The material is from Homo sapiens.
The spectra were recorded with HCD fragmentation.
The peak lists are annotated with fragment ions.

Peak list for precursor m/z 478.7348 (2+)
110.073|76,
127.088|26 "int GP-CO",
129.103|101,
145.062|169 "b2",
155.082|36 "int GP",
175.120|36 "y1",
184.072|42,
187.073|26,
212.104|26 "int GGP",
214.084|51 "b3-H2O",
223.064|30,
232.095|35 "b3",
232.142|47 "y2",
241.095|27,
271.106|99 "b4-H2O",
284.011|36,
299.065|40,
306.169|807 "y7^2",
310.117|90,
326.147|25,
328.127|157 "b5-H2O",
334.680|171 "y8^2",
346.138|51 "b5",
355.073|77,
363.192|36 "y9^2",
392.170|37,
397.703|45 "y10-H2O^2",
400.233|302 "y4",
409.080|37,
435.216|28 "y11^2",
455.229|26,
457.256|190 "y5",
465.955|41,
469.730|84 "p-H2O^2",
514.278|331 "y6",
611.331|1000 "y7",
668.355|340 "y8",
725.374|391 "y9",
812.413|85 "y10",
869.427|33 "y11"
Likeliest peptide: SGSGGPGGPAGR
Certainty: 0.99
Modified residues: none; Chemical formula: C37H61N15O15; Calculated mass: 955.4472 Da; Precursor mass error: +8.2 ppm; Matched intensity: 87%; Backbone bonds with an ion: 10 of 11; From protein: CCR4-NOT transcription complex subunit 11 (CNOT11, Q9UKZ1); Organism: Homo sapiens